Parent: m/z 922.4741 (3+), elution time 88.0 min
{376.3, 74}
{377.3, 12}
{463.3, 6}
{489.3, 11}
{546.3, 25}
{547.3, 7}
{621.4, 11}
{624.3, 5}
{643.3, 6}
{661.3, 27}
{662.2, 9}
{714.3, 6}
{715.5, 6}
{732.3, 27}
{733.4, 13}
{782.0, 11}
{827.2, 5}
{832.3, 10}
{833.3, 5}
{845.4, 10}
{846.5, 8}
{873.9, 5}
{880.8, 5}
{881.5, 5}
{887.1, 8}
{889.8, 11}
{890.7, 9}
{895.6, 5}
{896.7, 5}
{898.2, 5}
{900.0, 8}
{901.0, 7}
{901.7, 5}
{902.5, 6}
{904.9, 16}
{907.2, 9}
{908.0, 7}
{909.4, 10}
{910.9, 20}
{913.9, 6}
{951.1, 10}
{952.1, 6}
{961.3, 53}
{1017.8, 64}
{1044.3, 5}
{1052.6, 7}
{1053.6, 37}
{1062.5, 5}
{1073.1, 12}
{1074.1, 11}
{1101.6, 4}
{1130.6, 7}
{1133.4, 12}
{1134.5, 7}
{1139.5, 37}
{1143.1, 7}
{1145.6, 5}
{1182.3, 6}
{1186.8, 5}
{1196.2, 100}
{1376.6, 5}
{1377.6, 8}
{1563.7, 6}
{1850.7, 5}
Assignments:
376.3,y1 +K(+229.16)
489.3,y2 +I
546.3,y3 +G
661.3,y4 +D
732.3,y5 +A
845.4,y6 +L
832.3,b5
1133.4,b8 +SDV
1376.6,b10 +DQ
782.0,b11 2+ +W
889.8,b13 2+ +DT
961.3,b15 2+ +AA
1017.8,b16 2+ +L
1139.5,b19 2+ +ADG
643.3,y4-H2O
714.3,y5-H2O
880.8,b13-H2O 2+
1101.6,b18-H2O 2+
377.3,y1 isotope
547.3,y3 isotope
662.2,y4 isotope
733.4,y5 isotope
833.3,b5 isotope
1134.5,b8 isotope
Best candidate: (+229.16)-TDWSLSDVDQWDTAALADGIK(+229.16)
Confidence in the match: good
Mods: a TMT 6/10/11-plex tag on the N-terminus and a TMT 6/10/11-plex tag on K21
Backbone bonds with an ion: 11 of 20
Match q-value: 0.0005
Protein match: Phosphatidylinositol 3-kinase regulatory subunit beta (PIK3R2, O00459)
Measured neutral mass: 2764.400 Da

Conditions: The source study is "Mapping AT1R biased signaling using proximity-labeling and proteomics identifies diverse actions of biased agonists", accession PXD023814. Material from Homo sapiens was analysed. Conditions of this sample: material: cells (streptavidin-enriched proximity-labeled proteins); genotype: doxycycline-inducible AT1R-APEX overexpression; extract: biotin-streptavidin enrichment; method: TMT multiplexed labeling, Orbitrap. Digestion of the proteins employed trypsin. The experiment used CID for fragmentation. MS2 resolution: low (0.5 m/z tolerance).